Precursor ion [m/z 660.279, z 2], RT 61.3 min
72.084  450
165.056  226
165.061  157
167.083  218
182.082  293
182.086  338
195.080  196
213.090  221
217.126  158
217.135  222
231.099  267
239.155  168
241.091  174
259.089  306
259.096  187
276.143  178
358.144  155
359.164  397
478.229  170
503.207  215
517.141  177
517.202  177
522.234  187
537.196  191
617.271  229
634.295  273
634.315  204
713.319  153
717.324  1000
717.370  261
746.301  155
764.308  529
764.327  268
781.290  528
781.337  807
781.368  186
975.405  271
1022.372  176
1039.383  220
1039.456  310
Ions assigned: 182.082 is y1 +Y; 259.089 is b2 +EE; 503.207 is b4 +PF; 617.271 is b5 +N; 764.327 is b6 +F; 1039.383 is b8 +QM(ox); 241.091 is b2-H2O; 746.301 is b6-H2O; 975.405 is b8-CH4SO; 1022.372 is b8-NH3; 231.099 is a2; 359.164 is internal PFN; 522.234 is internal FQM(ox)V; 634.295 is internal PFNFQ; 781.337 is internal PFNFQM(ox)
Potential peptides:
#1 EEPFNFQM(ox)VY | 99%
Bond coverage: 6 of 9 | Protein: Origin recognition complex subunit 4 (ORC4, O43929) | Residues: 341-350 | Taxon: Homo sapiens | Precursor neutral mass: 1318.543 Da

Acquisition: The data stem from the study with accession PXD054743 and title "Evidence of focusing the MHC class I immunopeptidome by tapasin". In terms of species, the sample is from Homo sapiens. Recorded for this sample: strain: LCL 721.220; material: B-lymphoblast cell line; genotype: HLA-B*44:05 W147A mutant with tapasin; extract: MHC class I immunoaffinity purified peptides, acid eluted; fraction: 3. Digestion protocol: none (no protease). The data come from TripleTOF 5600.